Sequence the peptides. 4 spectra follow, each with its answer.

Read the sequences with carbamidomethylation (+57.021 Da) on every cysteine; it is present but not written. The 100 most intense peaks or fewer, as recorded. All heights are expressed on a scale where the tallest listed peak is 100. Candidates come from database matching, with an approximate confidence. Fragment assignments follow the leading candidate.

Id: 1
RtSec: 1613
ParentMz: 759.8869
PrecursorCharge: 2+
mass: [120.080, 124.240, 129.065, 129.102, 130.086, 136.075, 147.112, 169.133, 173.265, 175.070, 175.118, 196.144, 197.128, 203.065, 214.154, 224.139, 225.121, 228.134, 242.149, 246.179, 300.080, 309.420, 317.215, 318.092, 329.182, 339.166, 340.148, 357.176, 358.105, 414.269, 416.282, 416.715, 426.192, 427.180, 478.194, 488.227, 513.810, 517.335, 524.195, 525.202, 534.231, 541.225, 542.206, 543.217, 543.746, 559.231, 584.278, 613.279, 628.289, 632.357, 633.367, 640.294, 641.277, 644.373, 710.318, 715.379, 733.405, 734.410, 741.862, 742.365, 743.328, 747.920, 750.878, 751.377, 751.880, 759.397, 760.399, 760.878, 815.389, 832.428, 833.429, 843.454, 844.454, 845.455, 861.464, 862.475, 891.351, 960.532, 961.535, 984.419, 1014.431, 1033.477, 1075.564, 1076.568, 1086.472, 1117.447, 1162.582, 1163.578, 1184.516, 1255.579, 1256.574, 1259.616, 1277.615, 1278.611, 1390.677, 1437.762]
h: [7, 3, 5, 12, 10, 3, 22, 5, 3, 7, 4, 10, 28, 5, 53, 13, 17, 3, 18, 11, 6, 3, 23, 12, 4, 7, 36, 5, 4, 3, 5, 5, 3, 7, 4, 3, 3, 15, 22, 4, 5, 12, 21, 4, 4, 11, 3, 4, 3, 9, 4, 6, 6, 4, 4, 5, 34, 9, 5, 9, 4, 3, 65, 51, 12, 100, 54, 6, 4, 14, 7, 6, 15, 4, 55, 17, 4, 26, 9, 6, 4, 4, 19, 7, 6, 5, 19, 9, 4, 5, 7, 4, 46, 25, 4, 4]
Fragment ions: 147.112 = y1 +K, 246.179 = y2 +V, 317.215 = y3 +A, 416.282 = y4 +V, 517.335 = y5 +T, 632.357 = y6 +D, 733.405 = y7 +T, 861.464 = y8 +Q, 960.532 = y9 +V, 1075.564 = y10 +D, 1162.582 = y11 +S, 1277.615 = y12 +D, 1390.677 = y13 +L, 242.149 = b2 +QL, 357.176 = b3 +D, 559.231 = b5 +SD, 129.102 = y1-H2O, 130.086 = y1-NH3, 843.454 = y8-H2O, 1259.616 = y12-H2O, 224.139 = b2-H2O, 225.121 = b2-NH3, 339.166 = b3-H2O, 340.148 = b3-NH3, 426.192 = b4-H2O, 427.180 = b4-NH3, 541.225 = b5-H2O, 542.206 = b5-NH3, 640.294 = b6-H2O, 641.277 = b6-NH3, 984.419 = b9-H2O, 1086.472 = b10-NH3, 1184.516 = b11-H2O, 1255.579 = b12-H2O, 1256.574 = b12-NH3, 214.154 = a2, 329.182 = a3, 750.878 = precursor-H2O++, 175.070 = internal DS-CO, 203.065 = internal DS, 228.134 = internal VQ, 300.080 = internal DSD-H2O, 318.092 = internal DSD, 633.367 = y6 13C, 734.410 = y7 13C, 751.377 = precursor-H2O++ 13C, 751.880 = precursor-H2O++ 13C2, 862.475 = y8 13C, 961.535 = y9 13C, 1076.568 = y10 13C, 1163.578 = y11 13C, 1278.611 = y12 13C
Top hit: QLDSDVQTDTVAVK - firm, 99%
Modified residues: none
Intensity explained: 67%
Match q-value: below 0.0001
From protein: Probable V-type proton ATPase subunit H 2 (vha-15, Q22494)
Observed mass: 1517.759 Da

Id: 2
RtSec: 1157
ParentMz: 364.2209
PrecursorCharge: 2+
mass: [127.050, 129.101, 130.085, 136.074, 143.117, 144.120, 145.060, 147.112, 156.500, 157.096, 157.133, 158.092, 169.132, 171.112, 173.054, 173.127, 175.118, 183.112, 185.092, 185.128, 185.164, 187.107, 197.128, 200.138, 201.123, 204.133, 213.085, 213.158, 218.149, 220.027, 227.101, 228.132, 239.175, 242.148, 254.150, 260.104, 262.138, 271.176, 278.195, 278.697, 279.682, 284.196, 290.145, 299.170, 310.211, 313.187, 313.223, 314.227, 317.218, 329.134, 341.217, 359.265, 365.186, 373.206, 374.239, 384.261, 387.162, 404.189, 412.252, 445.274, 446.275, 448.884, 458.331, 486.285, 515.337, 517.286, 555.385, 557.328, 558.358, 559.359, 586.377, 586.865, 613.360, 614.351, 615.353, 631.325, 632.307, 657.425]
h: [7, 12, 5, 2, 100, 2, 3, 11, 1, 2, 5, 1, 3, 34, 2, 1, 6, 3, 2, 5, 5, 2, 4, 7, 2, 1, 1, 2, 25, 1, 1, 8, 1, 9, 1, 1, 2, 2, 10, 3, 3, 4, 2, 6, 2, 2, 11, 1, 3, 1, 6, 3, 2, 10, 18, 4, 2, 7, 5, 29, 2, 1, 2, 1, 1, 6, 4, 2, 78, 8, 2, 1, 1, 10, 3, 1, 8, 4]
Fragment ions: 147.112 = y1 +K, 373.206 = y3 +PE, 486.285 = y4 +L, 557.328 = y5 +A, 614.351 = y6 +G, 171.112 = b2 +LG, 242.148 = b3 +A, 129.101 = y1-H2O, 130.085 = y1-NH3, 299.170 = y6-NH3++, 143.117 = a2, 144.120 = a2 13C, 615.353 = y6 13C
Top hit: LGALPEK - good, 90%
Modified residues: none
Intensity explained: 37%
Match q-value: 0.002
From protein: DNA-directed RNA polymerase subunit (rpoa-1, G5ED21)
Observed mass: 726.427 Da

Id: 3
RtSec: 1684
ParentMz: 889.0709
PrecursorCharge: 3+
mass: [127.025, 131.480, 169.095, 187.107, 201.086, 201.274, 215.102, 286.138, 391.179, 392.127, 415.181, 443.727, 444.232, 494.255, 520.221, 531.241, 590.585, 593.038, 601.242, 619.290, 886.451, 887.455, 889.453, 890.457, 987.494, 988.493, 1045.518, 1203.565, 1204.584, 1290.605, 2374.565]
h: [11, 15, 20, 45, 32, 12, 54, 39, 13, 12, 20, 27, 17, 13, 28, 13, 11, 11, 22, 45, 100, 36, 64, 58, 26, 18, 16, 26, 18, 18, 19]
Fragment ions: 391.179 = y3 +DEK, 520.221 = y4 +E, 619.290 = y5 +V, 886.451 = y8 +PAV, 443.727 = y8++, 987.494 = y9 +T, 494.255 = y9++, 1203.565 = y11 +SE, 1290.605 = y12 +S, 215.102 = b2 +DV, 286.138 = b3 +A, 415.181 = b4 +E, 187.107 = a2, 169.095 = internal PA, 201.086 = internal AE, 444.232 = y8++ 13C, 887.455 = y8 13C, 988.493 = y9 13C
Top hit: DVAEASTGAQETNTSSETPAVVEDEK - good, 90%
Modified residues: none
Intensity explained: 67%
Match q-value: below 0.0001
From protein: Tetratricopeptide SHNi-TPR domain-containing protein (nasp-2, O17687)
Observed mass: 2664.191 Da

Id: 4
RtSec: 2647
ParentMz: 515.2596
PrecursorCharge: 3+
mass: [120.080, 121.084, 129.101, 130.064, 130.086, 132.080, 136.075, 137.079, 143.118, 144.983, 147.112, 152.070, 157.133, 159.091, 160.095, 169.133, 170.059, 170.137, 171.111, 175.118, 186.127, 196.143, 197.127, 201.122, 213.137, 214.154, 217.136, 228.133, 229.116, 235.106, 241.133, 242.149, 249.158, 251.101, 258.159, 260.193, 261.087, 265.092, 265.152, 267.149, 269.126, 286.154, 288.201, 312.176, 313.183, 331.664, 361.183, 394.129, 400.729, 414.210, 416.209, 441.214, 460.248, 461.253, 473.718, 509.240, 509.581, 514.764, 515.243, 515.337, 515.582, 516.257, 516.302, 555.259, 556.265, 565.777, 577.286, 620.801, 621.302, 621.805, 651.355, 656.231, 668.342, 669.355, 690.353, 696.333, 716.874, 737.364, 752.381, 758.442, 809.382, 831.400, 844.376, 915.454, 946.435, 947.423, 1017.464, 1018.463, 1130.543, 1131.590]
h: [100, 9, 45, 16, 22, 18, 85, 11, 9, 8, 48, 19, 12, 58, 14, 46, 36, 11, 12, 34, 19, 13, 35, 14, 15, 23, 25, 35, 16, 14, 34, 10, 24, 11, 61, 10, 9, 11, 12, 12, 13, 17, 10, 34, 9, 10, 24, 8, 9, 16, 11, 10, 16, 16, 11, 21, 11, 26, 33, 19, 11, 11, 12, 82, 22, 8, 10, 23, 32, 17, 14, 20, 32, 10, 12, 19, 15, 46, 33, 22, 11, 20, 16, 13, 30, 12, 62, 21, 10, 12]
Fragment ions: 175.118 = y1 +R, 312.176 = y2 +H, 441.214 = y3 +E, 555.259 = y4 +N, 668.342 = y5 +I, 831.400 = y6 +Y, 416.209 = y6++, 946.435 = y7 +D, 473.718 = y7++, 1017.464 = y8 +A, 509.240 = y8++, 1130.543 = y9 +I, 565.777 = y9++, 286.154 = b2 +WV, 414.210 = b3 +Q, 269.126 = y4-H2O++, 620.801 = y10-H2O++, 621.302 = y10-NH3++, 696.333 = b6-NH3, 258.159 = a2, 509.581 = precursor-NH3+++, 313.183 = internal QIA, 136.075 = Imm-Y, 159.091 = Imm-W, 137.079 = Imm-Y 13C, 160.095 = Imm-W 13C, 556.265 = y4 13C, 621.805 = y10-NH3++ 13C, 1018.463 = y8 13C
Top hit: WVQIADYINEHR - firm, 99%
Modified residues: none
Intensity explained: 40%
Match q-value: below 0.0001
From protein: DnaJ homolog subfamily C member 2 (dnj-11, Q94216)
Observed mass: 1542.757 Da

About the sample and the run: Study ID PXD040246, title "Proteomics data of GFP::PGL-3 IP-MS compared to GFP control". organism=Caenorhabditis elegans. The sample: material: embryos; treatment: heat stress (26 °C); extract: GFP-Trap immunoprecipitation. Digested with trypsin. Measured on Orbitrap Exploris 480 (HCD).